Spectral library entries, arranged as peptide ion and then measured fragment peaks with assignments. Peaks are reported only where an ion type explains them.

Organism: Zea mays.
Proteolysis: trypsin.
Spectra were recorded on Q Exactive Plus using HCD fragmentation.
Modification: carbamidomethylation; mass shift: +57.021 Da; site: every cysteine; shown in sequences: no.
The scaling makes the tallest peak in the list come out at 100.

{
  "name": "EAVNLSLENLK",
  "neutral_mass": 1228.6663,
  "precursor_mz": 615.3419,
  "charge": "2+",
  "ions": {"102.056": [16, "a1"], "129.103": [41, "y1-H2O"], "130.087": [15, "y1-NH3"], "147.113": [30, "y1"], "173.093": [42, "a2"], "183.077": [25, "b2-H2O"], "200.141": [24, "int. NL-CO"], "201.088": [85, "b2"], "201.122": [23, "int. LS"], "214.119": [35, "int. VN"], "228.135": [17, "int. NL"], "282.146": [23, "b3-H2O"], "300.156": [13, "b3"], "374.241": [25, "y3"], "396.187": [13, "b4-H2O"], "503.285": [22, "y4"], "509.272": [15, "b5-H2O"], "703.401": [100, "y6"], "816.487": [45, "y7"], "913.508": [17, "y8-NH3"], "930.530": [61, "y8"], "1029.606": [13, "y9"]}
}
ID confidence: almost certain